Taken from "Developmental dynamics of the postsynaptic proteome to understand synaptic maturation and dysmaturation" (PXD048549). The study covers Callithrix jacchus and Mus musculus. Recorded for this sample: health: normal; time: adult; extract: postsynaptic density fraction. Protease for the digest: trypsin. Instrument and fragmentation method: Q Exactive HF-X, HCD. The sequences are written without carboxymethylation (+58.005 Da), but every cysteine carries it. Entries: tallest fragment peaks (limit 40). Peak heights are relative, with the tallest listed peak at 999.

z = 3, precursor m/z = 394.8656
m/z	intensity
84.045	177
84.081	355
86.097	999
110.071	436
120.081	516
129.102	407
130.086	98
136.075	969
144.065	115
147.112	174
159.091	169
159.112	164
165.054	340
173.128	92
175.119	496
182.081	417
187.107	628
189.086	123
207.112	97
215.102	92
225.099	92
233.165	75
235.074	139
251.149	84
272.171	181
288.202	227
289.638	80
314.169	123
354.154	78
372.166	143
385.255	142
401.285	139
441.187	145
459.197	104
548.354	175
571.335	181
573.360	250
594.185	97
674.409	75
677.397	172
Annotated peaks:
  175.119 y(1) +R
  288.202 y(2) +I
  401.285 y(3) +I
  548.354 y(4) +F
  677.397 y(5) +E
  235.074 a(2)
  84.045 E-18 immonium
  84.081 K-17 immonium
  86.097 L/I immonium
  120.081 F immonium
Proposed peptides:
1) TCDKEFIIR: 99%
PTMs: only the fixed ones; Formula: C51H83N13O17S; Error: -0.1 ppm; Explained intensity: 35%; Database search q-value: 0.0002; Order taken from the database: T1-K4